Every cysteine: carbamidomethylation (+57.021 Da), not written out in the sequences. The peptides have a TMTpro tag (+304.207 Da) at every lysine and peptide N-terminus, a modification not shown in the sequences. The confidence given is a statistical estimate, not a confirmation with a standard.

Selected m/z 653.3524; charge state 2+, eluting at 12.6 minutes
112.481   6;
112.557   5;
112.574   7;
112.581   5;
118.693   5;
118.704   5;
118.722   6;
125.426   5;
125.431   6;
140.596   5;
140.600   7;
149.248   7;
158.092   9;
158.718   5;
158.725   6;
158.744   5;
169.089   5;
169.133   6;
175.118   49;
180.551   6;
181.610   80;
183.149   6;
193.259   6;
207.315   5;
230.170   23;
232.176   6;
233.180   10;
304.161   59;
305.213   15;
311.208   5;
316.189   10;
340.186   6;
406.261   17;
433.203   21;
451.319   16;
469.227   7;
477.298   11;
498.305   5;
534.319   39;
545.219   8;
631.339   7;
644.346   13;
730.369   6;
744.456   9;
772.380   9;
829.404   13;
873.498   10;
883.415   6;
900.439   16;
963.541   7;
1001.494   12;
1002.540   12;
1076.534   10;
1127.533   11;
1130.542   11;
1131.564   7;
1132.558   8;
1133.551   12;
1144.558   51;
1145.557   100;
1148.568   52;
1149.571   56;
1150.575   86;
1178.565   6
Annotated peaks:
- 175.118: y1
- 304.161: y2
- 433.203: y3
- 772.380: y6
- 829.404: y7
- 900.439: y8
- 406.261: b1
- 477.298: b2
- 534.319: b3
- 744.456: b5
- 873.498: b6
- 1002.540: b7
- 158.092: y1-NH3
- 545.219: y4-NH3
- 883.415: y8-NH3
- 644.346: precursor-H2O^2
- 340.186: int. PLE
- 469.227: int. PLEE
- 305.213: intact tag
Leading candidate: TAGPLEEER, probability 99%
Mods: only the fixed ones
Molecular formula: C49[13C]7H93N13[15N]2O20
Calculated monoisotopic mass: 1304.6897 Da
Precursor error: +0.4 ppm
Bonds covered: 7 of 8
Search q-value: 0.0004
Taxon: Homo sapiens
Observed mass: 1304.690 Da

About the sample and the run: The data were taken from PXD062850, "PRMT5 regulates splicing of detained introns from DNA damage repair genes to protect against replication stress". The sample is from Homo sapiens. Sample details: material: Merkel cell carcinoma cells. Proteins were proteolysed with trypsin. Data were collected with HCD fragmentation on Orbitrap Eclipse.